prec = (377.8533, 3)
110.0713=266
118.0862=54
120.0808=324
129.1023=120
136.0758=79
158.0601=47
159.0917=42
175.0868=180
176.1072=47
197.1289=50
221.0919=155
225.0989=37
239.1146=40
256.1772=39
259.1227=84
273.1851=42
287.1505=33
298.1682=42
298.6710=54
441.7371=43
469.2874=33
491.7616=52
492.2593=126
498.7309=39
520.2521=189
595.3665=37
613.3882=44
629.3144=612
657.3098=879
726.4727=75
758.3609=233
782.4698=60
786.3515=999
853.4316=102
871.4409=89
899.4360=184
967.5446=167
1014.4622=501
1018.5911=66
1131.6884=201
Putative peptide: FRSEHELDV (high)
PTMs: none; Elemental formula: C49H74N14O17; Explained intensity: 70%; Cleavages seen: 5 of 8; Species: Homo sapiens; Stretches of unproven order: F1-E4
Peak labels: y1 at 118.0862 | b4 at 520.2521 | b5 at 657.3098 | b6 at 786.3515 | b7 at 899.4360 | b8 at 1014.4622 | b2-NH3 at 287.1505 | b8-H2O^2 at 498.7309 | a4 at 492.2593 | a5 at 629.3144 | a6 at 758.3609 | a7 at 871.4409 | Imm-H at 110.0713 | Imm-F at 120.0808

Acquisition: Material from Homo sapiens was analysed. Recorded for this sample: material: primary tumor tissue (colon); clinical group: colorectal adenocarcinoma; extract: HLA class I peptides (W6/32 immunoprecipitation). No protease was added before measurement. Mass spectrometer: Orbitrap Ascend.